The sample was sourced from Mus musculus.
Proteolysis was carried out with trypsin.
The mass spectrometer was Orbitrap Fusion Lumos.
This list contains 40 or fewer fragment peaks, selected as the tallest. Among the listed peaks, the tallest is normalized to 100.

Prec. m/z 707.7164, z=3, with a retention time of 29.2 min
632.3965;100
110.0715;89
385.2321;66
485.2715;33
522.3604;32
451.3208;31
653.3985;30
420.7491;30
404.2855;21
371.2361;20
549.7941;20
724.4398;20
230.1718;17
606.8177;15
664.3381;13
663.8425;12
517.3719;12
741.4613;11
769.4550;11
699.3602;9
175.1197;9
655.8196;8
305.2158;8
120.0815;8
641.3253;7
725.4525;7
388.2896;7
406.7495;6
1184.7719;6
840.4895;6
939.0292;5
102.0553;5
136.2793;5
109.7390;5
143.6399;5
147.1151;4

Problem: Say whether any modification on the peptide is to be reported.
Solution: Yes. Mods: a TMTpro tag on the N-terminus and a TMTpro tag on K14.

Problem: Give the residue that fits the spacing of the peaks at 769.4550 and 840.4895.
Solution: The interval measures 71.0345 and matches alanine (A), residue mass 71.0371.

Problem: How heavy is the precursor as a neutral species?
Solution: From (m/z − 1.00728) × 3 we get 2120.127 Da.

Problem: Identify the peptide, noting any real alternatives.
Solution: (tmtpro)-VLDHAEENNAAMAK(tmtpro), 0.99

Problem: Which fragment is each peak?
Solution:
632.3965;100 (b3)
110.0715;89 (immonium H)
385.2321;66 (b4 2+)
485.2715;33 (b6 2+)
522.3604;32 (y2)
451.3208;31 (y1)
653.3985;30 (y3)
420.7491;30 (b5 2+)
404.2855;21 (b1)
371.2361;20 (unassigned)
549.7941;20 (b7 2+)
724.4398;20 (y4)
230.1718;17 (unassigned)
606.8177;15 (b8 2+)
664.3381;13 (b9 2+ iso1)
663.8425;12 (b9 2+)
517.3719;12 (b2)
741.4613;11 (a4)
769.4550;11 (b4)
699.3602;9 (b10 2+)
175.1197;9 (unassigned)
655.8196;8 (unassigned)
305.2158;8 (whole tag)
120.0815;8 (unassigned)
641.3253;7 (y9 2+)
725.4525;7 (unassigned)
388.2896;7 (unassigned)
406.7495;6 (unassigned)
1184.7719;6 (unassigned)
840.4895;6 (b5)
939.0292;5 (unassigned)
102.0553;5 (immonium E)
136.2793;5 (unassigned)
109.7390;5 (unassigned)
143.6399;5 (unassigned)
147.1151;4 (unassigned)

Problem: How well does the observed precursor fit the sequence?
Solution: Computed m/z 707.7133, giving +4.4 ppm error.

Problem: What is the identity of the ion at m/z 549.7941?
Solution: m/z 549.7941 is labelled b7 2+, which refers to the first 7 residues (VLDHAEE), charge 2+.

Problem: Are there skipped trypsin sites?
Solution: No missed cleavages.